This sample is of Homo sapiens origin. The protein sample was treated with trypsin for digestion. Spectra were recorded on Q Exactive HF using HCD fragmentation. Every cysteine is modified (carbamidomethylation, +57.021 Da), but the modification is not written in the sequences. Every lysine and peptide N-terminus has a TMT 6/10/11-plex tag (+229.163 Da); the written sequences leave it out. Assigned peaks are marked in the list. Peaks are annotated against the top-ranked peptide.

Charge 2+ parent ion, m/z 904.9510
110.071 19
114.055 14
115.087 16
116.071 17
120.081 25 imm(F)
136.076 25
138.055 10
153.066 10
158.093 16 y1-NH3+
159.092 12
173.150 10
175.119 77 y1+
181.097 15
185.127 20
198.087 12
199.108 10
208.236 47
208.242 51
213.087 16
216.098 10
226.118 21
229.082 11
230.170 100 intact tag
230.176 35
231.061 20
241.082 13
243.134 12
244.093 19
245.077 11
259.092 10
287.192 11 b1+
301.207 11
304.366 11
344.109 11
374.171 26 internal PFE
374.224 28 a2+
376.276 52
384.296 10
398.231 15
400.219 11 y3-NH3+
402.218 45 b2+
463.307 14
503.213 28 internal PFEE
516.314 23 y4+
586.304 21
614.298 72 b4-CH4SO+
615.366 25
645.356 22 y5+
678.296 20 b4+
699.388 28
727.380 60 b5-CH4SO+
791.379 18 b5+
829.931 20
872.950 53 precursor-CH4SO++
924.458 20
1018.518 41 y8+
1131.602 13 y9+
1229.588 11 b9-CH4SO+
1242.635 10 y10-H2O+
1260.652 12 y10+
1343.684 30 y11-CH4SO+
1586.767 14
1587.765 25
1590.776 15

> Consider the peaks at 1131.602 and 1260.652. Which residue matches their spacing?
The separation is 129.050, consistent with glutamate (E) at residue mass 129.043.

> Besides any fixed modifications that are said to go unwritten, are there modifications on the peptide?
Yes. To report: oxidation on M3.

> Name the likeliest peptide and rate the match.
GDM(+15.99)EIPFEEVLER [high]

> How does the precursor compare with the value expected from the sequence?
The calculated m/z equals 904.9505; accordingly, the error equals +0.5 ppm.

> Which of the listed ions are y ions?
y1, y4, y5, y8, y9 and y10.

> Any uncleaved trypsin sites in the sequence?
None present.